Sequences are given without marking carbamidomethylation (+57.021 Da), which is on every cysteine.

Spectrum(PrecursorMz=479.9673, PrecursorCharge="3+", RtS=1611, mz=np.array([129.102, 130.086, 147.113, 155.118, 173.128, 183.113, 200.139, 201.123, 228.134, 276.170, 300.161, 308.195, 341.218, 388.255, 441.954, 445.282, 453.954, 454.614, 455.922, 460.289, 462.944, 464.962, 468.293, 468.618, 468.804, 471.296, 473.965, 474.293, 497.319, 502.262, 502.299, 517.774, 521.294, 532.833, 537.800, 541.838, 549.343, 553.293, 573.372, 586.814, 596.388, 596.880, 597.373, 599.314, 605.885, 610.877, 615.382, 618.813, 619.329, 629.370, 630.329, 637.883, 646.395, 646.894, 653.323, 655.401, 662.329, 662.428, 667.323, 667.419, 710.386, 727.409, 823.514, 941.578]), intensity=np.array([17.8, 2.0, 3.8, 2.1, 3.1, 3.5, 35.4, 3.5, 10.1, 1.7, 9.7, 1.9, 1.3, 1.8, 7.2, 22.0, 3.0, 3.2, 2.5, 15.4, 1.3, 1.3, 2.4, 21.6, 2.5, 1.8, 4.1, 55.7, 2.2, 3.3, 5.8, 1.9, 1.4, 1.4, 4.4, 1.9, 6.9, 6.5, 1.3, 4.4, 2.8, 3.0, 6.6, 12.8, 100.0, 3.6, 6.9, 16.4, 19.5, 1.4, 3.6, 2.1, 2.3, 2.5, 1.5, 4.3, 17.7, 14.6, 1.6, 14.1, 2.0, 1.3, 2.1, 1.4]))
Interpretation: NLLRPTKLNLQK
Match confidence: very high, 99%
Share of listed intensity explained: 61%
Backbone bonds with an ion: 8 of 11
Precursor neutral mass: 1436.880 Da
Peak labels: 129.102 [y1-H2O], 130.086 [y1-NH3], 147.113 [y1], 200.139 [a2], 228.134 [b2], 308.195 [y5²⁺], 341.218 [b3], 388.255 [y3], 441.954 [y11³⁺], 460.289 [b8-NH3²⁺], 468.293 [int LRPT], 468.804 [b8²⁺], 471.296 [y8²⁺], 473.965 [parent-H2O³⁺], 474.293 [parent-NH3³⁺], 497.319 [b4], 502.299 [y4], 549.343 [y9²⁺], 596.880 [y10-H2O²⁺], 597.373 [y10-NH3²⁺], 605.885 [y10²⁺], 615.382 [y5], 637.883 [b11-NH3²⁺], 646.395 [b11²⁺], 646.894 [b11²⁺ iso1], 662.428 [y11²⁺], 823.514 [b7], 941.578 [y8]
Looks chimeric with: AKYSLFKPPTER/3 at m/z 479.60, with 502.262 [y4], 599.314 [y5], 710.386 [b6], 727.409 [y6]

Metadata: Recorded for this sample: run type: standard. The experiment used HCD for fragmentation. These are synthetic peptides, not a digest.